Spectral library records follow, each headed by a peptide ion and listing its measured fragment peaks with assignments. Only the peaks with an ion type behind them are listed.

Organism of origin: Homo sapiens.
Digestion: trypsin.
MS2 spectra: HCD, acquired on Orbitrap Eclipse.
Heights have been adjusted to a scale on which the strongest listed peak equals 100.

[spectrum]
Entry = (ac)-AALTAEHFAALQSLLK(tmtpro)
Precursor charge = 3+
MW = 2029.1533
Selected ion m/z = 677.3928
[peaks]
1. 110.07 | 5 imm(H)
2. 120.08 | 4 imm(F)
3. 157.13 | 3 int. AL-CO
4. 173.13 | 5 int. SL-CO
5. 185.09 | 8 b2
6. 185.13 | 2 int. AL
7. 198.09 | 8 int. QS-H2O
8. 201.12 | 3 int. SL
9. 215.14 | 2 int. LT
10. 216.10 | 3 int. QS
11. 242.15 | 3 int. LQ
12. 267.11 | 2 int. EH
13. 270.18 | 3 a3
14. 285.13 | 5 int. HF
15. 298.18 | 7 b3
16. 305.21 | 10 cleaved tag
17. 311.17 | 6 int. LQS-H2O
18. 329.18 | 2 int. LQS
19. 356.17 | 2 int. HFA
20. 381.21 | 5 b4-H2O
21. 399.22 | 6 b4
22. 427.21 | 4 int. HFAA
23. 439.19 | 2 int. TAEH
24. 451.32 | 100 y1
25. 452.25 | 7 b5-H2O
26. 470.26 | 3 b5
27. 485.21 | 3 int. AEHF
28. 564.40 | 59 y2
29. 599.30 | 4 b6
30. 708.37 | 3 a7
31. 736.36 | 17 b7
32. 764.52 | 12 y4
33. 855.43 | 3 a8
34. 875.55 | 2 y5-NH3
35. 883.43 | 17 b8
36. 954.47 | 28 b9
37. 997.51 | 2 a10
38. 1025.50 | 49 b10
39. 1138.59 | 11 b11
40. 1335.67 | 7 b13-H2O
Certainty: confident, 99%

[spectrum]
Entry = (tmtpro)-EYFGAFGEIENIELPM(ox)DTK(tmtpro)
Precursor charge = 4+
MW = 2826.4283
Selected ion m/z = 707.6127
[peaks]
1. 120.08 | 63 imm(F)
2. 187.07 | 8 int. GE
3. 200.14 | 8 int. NI-CO
4. 205.10 | 7 int. FG
5. 215.14 | 5 int. EI-CO
6. 226.08 | 5 int. EN-H2O
7. 228.13 | 8 int. NI
8. 243.13 | 15 int. EI
9. 244.09 | 12 int. EN
10. 245.09 | 14 int. PM(ox)
11. 300.15 | 4 int. GEI
12. 305.21 | 5 cleaved tag
13. 334.14 | 12 int. FGE
14. 339.16 | 7 int. IEN-H2O
15. 357.18 | 22 int. IEN
16. 360.12 | 10 int. PM(ox)D
17. 407.72 | 5 y4 2+
18. 424.24 | 24 y5-CH4SO 2+
19. 434.26 | 19 b1
20. 447.24 | 14 y5-H2O 2+
21. 451.32 | 29 y1
22. 456.24 | 85 y5 2+
23. 486.22 | 7 int. EIEN
24. 512.79 | 8 y6 2+
25. 552.37 | 29 y2
26. 569.32 | 4 a2
27. 579.31 | 5 b2-H2O
28. 597.32 | 32 b2
29. 599.30 | 4 y18 4+
30. 667.39 | 35 y3
31. 716.39 | 4 a3
32. 744.39 | 19 b3
33. 750.43 | 11 y4-CH4SO
34. 801.41 | 62 b4
35. 814.43 | 9 y4
36. 844.45 | 16 a5
37. 847.48 | 52 y5-CH4SO
38. 872.44 | 100 b5
39. 893.47 | 5 y5-H2O
40. 911.48 | 46 y5
41. 960.56 | 5 y6-CH4SO
42. 991.52 | 4 a6
43. 1019.51 | 20 b6
44. 1024.56 | 5 y6
45. 1076.53 | 11 b7
46. 1089.61 | 4 y7-CH4SO
47. 1153.61 | 4 y7
48. 1205.57 | 35 b8
49. 1318.66 | 5 b9
Certainty: confident, 99%

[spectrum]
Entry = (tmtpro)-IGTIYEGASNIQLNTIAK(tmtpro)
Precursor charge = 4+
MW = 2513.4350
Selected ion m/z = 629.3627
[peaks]
1. 136.07 | 98 imm(Y)
2. 305.21 | 31 cleaved tag
3. 350.13 | 11 int. YEG
4. 418.30 | 28 b1
5. 451.32 | 100 y1
6. 522.35 | 99 y2
7. 558.35 | 19 b3-H2O
8. 576.37 | 59 b3
9. 635.44 | 16 y3
10. 661.45 | 12 a4
11. 671.44 | 15 b4-H2O
12. 689.45 | 93 b4
13. 850.53 | 12 y5
14. 852.51 | 24 b5
Certainty: confident, 99%

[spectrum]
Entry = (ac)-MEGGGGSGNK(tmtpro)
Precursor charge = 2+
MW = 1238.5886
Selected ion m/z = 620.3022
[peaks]
1. 145.06 | 11 int. GS
2. 146.06 | 28 a1
3. 169.06 | 21 int. EG-H2O
4. 172.07 | 7 int. GN
5. 174.06 | 47 b1
6. 184.07 | 10 int. GGS-H2O
7. 187.07 | 12 int. EG
8. 202.08 | 8 int. GGS
9. 226.08 | 5 int. EGG-H2O
10. 229.09 | 7 int. GGGG
11. 241.09 | 11 int. SGN-H2O
12. 244.09 | 13 int. EGG
13. 259.10 | 7 int. SGN
14. 301.11 | 14 int. EGGG
15. 303.10 | 31 b2
16. 305.21 | 37 cleaved tag
17. 316.12 | 8 int. GSGN
18. 342.11 | 6 b3-H2O
19. 360.12 | 39 b3
20. 374.72 | 15 y5-H2O 2+
21. 399.13 | 6 b4-H2O
22. 417.14 | 26 b4
23. 451.32 | 100 y1
24. 474.16 | 12 b5
25. 548.34 | 11 y2-NH3
26. 565.36 | 48 y2
27. 605.36 | 12 y3-NH3
28. 622.38 | 88 y3
29. 692.39 | 7 y4-NH3
30. 709.41 | 41 y4
31. 748.43 | 5 y5-H2O
32. 766.44 | 25 y5
33. 823.46 | 20 y6
34. 880.48 | 11 y7
35. 937.50 | 13 y8
Certainty: confident, 99%